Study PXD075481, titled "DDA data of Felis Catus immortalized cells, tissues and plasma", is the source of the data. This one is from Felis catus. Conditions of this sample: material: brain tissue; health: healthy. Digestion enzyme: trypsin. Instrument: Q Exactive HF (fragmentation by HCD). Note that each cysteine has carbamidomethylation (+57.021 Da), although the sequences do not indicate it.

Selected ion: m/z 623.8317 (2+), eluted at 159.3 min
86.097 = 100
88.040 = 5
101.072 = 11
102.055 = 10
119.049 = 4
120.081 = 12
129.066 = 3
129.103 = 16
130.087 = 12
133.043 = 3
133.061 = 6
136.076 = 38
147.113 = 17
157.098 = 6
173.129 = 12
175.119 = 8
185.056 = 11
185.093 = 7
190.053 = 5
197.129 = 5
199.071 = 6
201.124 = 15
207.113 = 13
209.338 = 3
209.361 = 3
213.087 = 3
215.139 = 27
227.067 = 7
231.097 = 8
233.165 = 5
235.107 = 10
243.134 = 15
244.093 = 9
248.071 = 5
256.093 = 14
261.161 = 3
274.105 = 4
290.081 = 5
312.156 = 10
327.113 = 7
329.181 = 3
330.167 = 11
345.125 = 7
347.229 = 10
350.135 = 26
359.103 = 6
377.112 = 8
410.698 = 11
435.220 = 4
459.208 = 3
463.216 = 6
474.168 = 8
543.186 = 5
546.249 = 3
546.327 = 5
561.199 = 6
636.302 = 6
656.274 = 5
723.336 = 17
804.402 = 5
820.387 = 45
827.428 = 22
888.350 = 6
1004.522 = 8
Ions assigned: 86.10 (L/I immonium) | 101.07 (Q immonium) | 102.06 (E immonium) | 129.10 (y1-H2O) | 130.09 (y1-NH3) | 147.11 (y1) | 201.12 (y2-NH3) | 215.14 (a2) | 243.13 (b2) | 312.16 (b3-H2O) | 329.18 (y3-NH3) | 330.17 (b3) | 459.21 (internal ESLE) | 546.33 (y5) | 804.40 (y7) | 1004.52 (y9)
Best match: LESLEETVQAK
Estimated confidence: very high, 99%
Could also be: none in contention
PTMs: none; Chemical formula: C53H91N13O21; Matched intensity: 38%; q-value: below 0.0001; Protein: Coronin (CORO1A, A0ABI7ZW80); Residues: 464-474; Observed mass: 1245.649 Da
Probable second peptide in the scan: YADLTEDQLPSCESLK, 3+, precursor 623.63. Ions: 235.11 (b2) | 347.23 (y3) | 350.14 (b3) | 463.22 (b4) | 636.30 (y5) | 723.34 (y6) | 820.39 (y7)